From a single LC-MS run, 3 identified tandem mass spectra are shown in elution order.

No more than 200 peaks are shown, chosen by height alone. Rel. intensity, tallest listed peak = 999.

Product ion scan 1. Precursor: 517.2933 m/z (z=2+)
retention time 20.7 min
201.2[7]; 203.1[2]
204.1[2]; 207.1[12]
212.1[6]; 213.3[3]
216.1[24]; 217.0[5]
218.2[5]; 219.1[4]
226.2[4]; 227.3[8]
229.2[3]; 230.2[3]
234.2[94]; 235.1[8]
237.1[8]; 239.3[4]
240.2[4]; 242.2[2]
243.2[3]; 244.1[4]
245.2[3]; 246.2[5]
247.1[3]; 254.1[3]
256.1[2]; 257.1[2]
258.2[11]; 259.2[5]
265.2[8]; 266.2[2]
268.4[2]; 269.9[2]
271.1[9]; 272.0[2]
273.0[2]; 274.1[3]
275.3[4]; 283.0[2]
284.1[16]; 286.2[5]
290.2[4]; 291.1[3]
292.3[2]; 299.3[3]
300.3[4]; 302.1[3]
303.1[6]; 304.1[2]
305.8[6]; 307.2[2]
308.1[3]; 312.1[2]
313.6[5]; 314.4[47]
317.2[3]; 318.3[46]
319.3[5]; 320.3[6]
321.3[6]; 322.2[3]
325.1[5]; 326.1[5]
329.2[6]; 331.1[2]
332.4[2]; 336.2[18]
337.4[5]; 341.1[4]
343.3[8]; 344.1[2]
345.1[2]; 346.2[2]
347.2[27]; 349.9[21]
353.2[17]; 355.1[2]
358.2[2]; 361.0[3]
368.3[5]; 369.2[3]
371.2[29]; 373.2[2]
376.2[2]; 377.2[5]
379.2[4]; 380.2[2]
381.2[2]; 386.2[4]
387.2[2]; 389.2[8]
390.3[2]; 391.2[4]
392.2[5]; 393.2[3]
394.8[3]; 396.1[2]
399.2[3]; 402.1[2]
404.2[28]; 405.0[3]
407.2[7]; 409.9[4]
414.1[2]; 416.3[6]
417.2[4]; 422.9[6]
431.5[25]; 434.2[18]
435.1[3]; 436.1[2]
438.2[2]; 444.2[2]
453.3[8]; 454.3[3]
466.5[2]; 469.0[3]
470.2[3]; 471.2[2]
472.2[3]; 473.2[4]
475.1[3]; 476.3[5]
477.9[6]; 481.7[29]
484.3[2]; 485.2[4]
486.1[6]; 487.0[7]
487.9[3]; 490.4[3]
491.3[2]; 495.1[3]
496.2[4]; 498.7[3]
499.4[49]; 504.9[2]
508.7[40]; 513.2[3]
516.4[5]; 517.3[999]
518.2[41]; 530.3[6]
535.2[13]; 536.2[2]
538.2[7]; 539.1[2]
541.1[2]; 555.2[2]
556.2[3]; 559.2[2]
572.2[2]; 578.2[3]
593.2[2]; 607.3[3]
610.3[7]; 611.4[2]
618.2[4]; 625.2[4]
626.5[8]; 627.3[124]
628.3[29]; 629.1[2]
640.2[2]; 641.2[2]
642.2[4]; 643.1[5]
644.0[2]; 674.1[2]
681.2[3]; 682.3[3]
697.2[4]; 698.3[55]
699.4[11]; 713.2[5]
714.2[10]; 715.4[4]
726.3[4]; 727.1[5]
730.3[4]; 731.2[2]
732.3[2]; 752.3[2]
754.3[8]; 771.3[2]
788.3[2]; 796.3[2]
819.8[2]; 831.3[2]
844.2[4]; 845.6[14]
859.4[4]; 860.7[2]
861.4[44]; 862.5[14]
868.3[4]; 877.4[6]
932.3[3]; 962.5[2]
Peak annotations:
303.1 y2
416.3 y3
530.3 y4
627.3 y5
314.4 y5²⁺
698.3 y6
349.9 y6²⁺
861.4 y7
431.5 y7²⁺
481.7 y8²⁺
336.2 b3
618.2 b6
859.4 b8
508.7 precursor-H2O²⁺
628.3 y5+i
699.4 y6+i
862.5 y7+i
Peptide: ATYAPNIKR [very high]
Monoisotopic mass: 1032.5716 Da

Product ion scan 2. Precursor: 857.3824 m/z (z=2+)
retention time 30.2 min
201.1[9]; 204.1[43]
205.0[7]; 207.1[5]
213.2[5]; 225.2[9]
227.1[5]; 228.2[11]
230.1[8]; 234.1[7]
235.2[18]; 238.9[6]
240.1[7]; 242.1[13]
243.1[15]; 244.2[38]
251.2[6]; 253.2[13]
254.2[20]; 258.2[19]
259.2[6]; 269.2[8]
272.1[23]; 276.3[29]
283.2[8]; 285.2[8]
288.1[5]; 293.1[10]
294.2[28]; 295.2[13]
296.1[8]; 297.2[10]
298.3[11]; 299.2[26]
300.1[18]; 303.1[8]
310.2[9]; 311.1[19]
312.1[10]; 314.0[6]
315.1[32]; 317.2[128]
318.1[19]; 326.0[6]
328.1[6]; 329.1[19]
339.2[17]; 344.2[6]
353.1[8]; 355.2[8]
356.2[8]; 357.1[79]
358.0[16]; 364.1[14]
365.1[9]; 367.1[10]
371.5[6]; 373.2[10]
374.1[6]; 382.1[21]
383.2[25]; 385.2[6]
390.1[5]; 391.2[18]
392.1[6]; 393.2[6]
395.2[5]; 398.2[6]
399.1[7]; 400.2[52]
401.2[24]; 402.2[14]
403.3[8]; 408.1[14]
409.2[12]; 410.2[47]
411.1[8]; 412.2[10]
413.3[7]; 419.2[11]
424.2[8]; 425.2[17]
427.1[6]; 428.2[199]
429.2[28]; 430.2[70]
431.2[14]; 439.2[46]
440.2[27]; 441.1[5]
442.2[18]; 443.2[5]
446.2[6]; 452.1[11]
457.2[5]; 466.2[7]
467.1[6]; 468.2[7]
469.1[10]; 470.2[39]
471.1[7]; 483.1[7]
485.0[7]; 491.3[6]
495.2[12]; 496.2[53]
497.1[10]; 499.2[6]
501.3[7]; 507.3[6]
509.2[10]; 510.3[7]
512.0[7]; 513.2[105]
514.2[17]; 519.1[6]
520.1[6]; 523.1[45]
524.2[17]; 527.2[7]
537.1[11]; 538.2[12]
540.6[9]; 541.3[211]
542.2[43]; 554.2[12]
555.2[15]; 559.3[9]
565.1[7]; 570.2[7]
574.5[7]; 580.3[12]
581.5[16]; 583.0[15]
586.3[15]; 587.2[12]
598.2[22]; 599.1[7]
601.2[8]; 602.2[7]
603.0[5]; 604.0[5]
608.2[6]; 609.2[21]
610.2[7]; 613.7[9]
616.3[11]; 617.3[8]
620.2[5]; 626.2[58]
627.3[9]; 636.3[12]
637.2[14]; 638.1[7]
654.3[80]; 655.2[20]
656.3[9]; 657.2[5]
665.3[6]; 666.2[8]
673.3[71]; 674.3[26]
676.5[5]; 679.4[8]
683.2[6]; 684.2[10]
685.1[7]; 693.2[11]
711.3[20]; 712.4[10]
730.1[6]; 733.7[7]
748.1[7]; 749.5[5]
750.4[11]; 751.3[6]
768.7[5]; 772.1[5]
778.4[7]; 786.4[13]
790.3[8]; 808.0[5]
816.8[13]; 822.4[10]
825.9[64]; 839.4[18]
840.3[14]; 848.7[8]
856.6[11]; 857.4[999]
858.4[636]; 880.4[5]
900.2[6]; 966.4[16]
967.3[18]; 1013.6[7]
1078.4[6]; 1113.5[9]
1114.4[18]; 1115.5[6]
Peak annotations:
294.2 y2
408.1 y3
523.1 y4
637.2 y5
750.4 y6
966.4 y8
601.2 b6
276.3 y2-H2O
391.2 y3-NH3
288.1 b3-H2O
446.2 b5-H2O
392.1 y3-NH3+i
524.2 y4+i
638.1 y5+i
751.3 y6+i
Peptide: ASM[+15.9949]GTHFSELNDNFK [high]
Monoisotopic mass: 1712.7464 Da

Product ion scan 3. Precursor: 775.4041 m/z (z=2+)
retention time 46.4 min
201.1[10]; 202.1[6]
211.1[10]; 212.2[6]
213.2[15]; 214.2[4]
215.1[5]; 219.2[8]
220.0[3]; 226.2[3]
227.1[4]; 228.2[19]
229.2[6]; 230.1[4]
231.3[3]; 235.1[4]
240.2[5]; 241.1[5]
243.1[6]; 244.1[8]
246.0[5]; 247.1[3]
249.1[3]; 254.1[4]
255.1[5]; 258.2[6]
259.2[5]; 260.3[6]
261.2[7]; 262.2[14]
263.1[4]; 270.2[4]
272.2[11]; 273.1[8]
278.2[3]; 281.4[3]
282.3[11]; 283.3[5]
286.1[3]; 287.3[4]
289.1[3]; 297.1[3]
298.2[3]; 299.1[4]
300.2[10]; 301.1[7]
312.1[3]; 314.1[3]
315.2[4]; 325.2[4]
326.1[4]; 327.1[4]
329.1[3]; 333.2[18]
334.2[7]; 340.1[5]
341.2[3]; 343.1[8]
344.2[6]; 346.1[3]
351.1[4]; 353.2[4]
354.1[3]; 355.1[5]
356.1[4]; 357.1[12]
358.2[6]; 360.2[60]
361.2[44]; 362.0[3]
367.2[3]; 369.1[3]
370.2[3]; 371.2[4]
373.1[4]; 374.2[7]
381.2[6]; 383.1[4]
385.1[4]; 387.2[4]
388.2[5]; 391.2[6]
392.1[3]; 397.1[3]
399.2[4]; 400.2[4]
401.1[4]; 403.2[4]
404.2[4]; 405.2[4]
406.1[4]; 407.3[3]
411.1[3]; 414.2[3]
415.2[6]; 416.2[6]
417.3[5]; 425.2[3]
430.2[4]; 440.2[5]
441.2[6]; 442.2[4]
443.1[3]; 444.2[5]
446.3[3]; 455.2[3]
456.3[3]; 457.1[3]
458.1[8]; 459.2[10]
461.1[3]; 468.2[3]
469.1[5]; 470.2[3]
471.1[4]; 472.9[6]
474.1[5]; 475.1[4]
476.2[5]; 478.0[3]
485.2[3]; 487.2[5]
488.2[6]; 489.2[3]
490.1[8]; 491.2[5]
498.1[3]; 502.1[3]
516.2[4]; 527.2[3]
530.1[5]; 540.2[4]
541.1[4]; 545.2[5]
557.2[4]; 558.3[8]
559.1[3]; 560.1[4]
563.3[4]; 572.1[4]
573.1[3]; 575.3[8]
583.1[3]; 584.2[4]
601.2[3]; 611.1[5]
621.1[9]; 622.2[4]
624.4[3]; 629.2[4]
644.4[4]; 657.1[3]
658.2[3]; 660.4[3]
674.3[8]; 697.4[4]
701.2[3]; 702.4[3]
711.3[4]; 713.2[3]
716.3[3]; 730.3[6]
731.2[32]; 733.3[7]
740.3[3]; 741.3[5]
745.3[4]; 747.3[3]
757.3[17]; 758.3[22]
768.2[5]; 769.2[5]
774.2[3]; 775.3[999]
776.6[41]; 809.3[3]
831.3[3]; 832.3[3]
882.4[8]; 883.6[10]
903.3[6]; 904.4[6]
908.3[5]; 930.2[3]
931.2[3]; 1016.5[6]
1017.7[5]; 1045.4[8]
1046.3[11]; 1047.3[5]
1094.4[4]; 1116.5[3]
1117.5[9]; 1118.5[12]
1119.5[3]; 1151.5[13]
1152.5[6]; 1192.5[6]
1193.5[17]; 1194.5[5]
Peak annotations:
261.2 y2
374.2 y3
674.3 y5
1151.5 y10
213.2 b2
300.2 b3
456.3 b5
243.1 y2-H2O
244.1 y2-NH3
282.3 b3-H2O
381.2 b4-H2O
624.4 b7-H2O
272.2 a3
1152.5 y10+i
Peptide: VLSVGGEYANWLNK [high]
Monoisotopic mass: 1548.7936 Da

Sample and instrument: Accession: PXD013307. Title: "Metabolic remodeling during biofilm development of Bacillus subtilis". The specimen is from Bacillus subtilis subsp. subtilis NCIB 3610 = ATCC 6051 = DSM 10. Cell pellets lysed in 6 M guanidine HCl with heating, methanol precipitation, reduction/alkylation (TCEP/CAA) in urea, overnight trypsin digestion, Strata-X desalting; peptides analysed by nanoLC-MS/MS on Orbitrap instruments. Conditions of this sample: strain: NCIB 3610; material: pellicle biofilm cells; time: 28 h. The protein sample was treated with trypsin for digestion. The fragmentation method was HCD. Fragments were measured at unit resolution, so match them within 0.5 m/z.